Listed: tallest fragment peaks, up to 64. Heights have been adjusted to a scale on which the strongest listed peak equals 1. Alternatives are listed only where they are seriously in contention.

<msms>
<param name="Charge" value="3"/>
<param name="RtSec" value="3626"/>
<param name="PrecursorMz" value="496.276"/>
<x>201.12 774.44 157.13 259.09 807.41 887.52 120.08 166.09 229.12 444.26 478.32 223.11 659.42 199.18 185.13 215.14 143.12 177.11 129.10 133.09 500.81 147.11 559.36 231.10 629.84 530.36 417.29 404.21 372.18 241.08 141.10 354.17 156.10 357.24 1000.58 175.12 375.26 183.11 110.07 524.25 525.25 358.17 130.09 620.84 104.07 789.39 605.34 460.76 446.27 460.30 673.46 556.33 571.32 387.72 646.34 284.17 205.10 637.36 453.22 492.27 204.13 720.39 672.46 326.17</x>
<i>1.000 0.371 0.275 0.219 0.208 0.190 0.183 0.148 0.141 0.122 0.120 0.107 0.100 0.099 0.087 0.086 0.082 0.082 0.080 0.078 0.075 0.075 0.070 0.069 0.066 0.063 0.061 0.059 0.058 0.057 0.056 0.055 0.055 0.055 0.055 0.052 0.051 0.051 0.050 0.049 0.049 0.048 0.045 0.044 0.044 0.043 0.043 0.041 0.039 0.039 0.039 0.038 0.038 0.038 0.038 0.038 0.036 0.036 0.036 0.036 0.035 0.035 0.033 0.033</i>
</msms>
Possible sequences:
* DIEEIIDELK(me)AGK 85%
PTMs: methylation on K10; Calculated mass: 1485.7926 Da; Protein's organism: Homo sapiens; Order taken from the database: D1-I2, K10-A11
Annotated peaks:
m/z 201.12: a2
m/z 774.44: y7
m/z 259.09: int(EE)
m/z 887.52: y8
m/z 229.12: b2
m/z 444.26: y8++
m/z 659.42: y6
m/z 129.10: y1-H2O
m/z 500.81: y9++
m/z 147.11: y1
m/z 231.10: int(EE-CO)
m/z 629.84: y11++
m/z 530.36: y5
m/z 417.29: y4
m/z 372.18: int(IEE)
m/z 241.08: int(EE-H2O)
m/z 354.17: int(IEE-H2O)
m/z 358.17: b3
m/z 130.09: y1-NH3
m/z 620.84: y11-H2O++
m/z 556.33: y10-H2O++
m/z 387.72: y7++
m/z 204.13: y2

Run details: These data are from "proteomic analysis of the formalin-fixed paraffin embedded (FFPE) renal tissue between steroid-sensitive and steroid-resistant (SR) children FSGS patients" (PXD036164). Biological source: Homo sapiens. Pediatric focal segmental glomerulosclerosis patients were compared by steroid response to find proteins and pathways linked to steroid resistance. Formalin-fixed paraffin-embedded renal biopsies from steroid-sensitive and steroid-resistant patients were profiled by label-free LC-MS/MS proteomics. Conditions of this sample: material: kidney biopsy, formalin-fixed paraffin-embedded; clinical group: focal segmental glomerulosclerosis (children). Proteolysis was carried out with trypsin. The spectra come from Q Exactive HF, and fragmentation was by HCD.